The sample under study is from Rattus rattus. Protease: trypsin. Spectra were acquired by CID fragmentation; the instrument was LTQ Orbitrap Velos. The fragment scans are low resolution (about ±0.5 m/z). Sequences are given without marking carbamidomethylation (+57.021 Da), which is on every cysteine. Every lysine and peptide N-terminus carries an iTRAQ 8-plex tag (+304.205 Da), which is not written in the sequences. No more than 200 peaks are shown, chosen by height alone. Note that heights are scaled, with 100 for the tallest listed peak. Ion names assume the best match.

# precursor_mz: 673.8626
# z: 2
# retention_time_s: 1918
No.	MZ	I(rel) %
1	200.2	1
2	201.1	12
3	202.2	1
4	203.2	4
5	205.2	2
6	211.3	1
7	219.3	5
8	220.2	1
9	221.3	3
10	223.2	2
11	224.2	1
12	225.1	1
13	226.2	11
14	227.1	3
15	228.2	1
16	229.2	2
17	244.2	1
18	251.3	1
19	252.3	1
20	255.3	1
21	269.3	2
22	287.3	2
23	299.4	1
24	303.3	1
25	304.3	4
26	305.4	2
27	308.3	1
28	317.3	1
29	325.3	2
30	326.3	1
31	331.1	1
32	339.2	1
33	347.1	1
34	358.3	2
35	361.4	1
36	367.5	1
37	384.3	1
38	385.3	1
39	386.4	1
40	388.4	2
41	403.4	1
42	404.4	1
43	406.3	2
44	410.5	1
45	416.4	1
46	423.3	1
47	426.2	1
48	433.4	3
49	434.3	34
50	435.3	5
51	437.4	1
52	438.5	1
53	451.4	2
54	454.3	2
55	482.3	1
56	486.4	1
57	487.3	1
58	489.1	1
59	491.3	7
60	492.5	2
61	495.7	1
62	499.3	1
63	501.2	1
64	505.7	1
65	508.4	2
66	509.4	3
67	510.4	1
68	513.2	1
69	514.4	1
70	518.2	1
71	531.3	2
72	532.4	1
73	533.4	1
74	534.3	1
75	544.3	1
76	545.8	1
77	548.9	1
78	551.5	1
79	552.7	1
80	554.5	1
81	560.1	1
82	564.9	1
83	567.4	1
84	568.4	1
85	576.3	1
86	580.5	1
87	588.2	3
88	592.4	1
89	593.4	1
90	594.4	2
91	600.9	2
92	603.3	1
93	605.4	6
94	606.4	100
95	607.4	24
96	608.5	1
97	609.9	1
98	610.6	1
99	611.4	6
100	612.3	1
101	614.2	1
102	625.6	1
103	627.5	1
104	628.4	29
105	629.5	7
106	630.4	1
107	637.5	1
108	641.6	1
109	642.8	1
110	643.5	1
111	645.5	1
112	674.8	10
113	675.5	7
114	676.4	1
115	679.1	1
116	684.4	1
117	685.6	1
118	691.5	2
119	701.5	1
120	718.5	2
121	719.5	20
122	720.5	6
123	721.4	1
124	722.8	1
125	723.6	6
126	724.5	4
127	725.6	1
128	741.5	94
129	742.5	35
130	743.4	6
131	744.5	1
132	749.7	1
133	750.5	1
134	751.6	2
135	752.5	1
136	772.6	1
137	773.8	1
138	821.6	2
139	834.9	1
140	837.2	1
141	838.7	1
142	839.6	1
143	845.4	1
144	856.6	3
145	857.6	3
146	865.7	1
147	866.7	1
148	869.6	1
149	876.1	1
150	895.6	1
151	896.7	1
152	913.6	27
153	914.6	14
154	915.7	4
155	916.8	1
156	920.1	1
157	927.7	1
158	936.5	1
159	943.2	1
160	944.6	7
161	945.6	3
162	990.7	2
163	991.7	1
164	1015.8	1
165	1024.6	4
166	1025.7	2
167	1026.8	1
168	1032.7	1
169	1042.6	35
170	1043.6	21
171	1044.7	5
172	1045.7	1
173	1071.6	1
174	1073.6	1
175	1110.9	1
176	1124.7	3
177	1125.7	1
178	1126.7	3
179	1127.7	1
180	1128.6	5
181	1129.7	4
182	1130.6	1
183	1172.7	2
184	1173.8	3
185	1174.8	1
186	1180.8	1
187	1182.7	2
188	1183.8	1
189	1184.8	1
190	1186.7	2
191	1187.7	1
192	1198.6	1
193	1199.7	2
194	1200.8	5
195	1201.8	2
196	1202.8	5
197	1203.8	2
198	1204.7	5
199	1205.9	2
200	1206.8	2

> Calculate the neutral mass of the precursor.
In daltons, 1345.711, from (m/z − 1.00728) × 2.

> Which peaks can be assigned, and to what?
y2 = 304.3 | a1 = 406.3 | b1 = 434.3 | b1 M+1 = 435.3 | b2 = 491.3 | b3 = 606.4 | b3 M+1 = 607.4 | y5-17 = 611.4 | y5-17 M+1 = 612.3 | y5 = 628.4 | y5 M+1 = 629.5 | a4 = 691.5 | b4 = 719.5 | b4 M+1 = 720.5 | y6 = 741.5 | y6 M+1 = 742.5 | y7 = 856.6 | y8 = 913.6 | y8 M+1 = 914.6 | b6 = 944.6 | b6 M+1 = 945.6 | b8 = 1172.7

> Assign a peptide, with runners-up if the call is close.
EGDLPQVER
ID confidence: 0.99

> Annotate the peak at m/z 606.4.
The annotation at m/z 606.4 is b3, which stands for the first 3 residues (EGD), charge 1+.